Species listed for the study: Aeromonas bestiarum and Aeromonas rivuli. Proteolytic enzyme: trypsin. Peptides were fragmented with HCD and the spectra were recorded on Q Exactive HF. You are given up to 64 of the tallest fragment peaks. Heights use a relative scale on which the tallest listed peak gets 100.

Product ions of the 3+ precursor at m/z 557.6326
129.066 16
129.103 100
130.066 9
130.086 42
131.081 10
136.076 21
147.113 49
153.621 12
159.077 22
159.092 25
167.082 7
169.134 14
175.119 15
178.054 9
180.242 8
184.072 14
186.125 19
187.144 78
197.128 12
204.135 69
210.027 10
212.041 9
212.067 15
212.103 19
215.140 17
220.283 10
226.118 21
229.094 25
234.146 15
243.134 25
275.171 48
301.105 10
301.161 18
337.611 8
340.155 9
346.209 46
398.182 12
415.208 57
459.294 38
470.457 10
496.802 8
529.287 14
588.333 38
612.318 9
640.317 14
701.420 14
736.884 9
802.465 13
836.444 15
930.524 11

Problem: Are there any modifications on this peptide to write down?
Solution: No.

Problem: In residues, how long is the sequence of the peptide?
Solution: 17 residues.

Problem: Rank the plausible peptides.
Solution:
- SGRNPQTGATIEIAAGK (confidence 99%)

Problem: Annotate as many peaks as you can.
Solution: y1 147.113; y2 204.135; y3 275.171; y4 346.209; y5 459.294; y6 588.333; y7 701.420; y8 802.465; y10 930.524; b3 301.161; b4 415.208; b6 640.317; y1-18 129.103; y1-17 130.086; y2-18 186.125; b4-17 398.182; a6 612.318; internal GA 129.066; internal TG-28 131.081; internal TG 159.077; internal TI-28 187.144; internal TI-18 197.128; internal NP 212.103; internal TI 215.140; internal PQ 226.118; internal IE 243.134

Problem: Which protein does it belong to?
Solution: DNA-binding protein HU (hupB, A0A0T6S6E3, Aeromonas veronii), residues 59 to 75.

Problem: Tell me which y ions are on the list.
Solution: y1, y2, y3, y4, y5, y6, y7, y8 and y10.

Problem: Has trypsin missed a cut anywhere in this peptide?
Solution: Missed after R3; count 1.